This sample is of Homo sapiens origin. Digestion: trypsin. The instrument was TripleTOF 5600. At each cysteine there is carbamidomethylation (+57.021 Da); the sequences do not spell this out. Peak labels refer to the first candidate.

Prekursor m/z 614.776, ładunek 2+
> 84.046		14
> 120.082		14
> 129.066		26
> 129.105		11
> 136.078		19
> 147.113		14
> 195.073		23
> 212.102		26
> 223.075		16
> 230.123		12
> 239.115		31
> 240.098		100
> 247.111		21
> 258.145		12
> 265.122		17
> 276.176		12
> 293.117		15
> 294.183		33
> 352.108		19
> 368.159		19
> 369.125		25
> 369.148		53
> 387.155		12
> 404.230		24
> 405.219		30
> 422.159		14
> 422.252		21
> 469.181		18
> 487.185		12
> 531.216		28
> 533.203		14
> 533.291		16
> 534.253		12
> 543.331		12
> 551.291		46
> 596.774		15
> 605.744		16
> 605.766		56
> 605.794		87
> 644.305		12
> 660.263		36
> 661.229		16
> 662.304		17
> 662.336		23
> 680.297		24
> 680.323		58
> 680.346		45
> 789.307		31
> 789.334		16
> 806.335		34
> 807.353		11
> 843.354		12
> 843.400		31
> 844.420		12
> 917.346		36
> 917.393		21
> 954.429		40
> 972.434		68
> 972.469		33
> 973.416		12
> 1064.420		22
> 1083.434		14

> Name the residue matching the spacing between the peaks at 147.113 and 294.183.
That is a gap of 147.070, so it matches phenylalanine (F) (residue mass 147.068).

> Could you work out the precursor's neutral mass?
Neutral mass = 2 × (m/z − 1.00728) = 1227.537 Da.

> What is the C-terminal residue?
Lysine (K)

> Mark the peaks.
y1 +K (147.113) | y2 +F (294.183) | y4 +EQ (551.291) | y5 +E (680.323) | y6 +Y (843.400) | y7 +E (972.434) | y1-H2O (129.105) | y3-H2O (404.230) | y3-NH3 (405.219) | y4-NH3 (534.253) | y5-H2O (662.304) | y7-H2O (954.429) | b2-H2O (239.115) | b2-NH3 (240.098) | b3-H2O (368.159) | b3-NH3 (369.148) | b4-H2O (531.216) | b5-H2O (660.263) | b6-H2O (789.307) | b7-H2O (917.346) | b8-H2O (1064.420) | precursor-H2O^2+ (605.766) | internal EY-CO (265.122) | internal EY (293.117) | internal EEQ (387.155) | internal EYE (422.159) | E-H2O immonium (84.046) | F immonium (120.082) | Y immonium (136.078)

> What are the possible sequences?
QQEYEEQFK
Assignment confidence: very strong, 99%
Could also be: none

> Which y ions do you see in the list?
y1, y2, y4, y5, y6 and y7.

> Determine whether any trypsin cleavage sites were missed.
Count: 0.

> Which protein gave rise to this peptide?
PSME3-interacting protein (PSME3IP1, Q9GZU8), residues 66 to 74.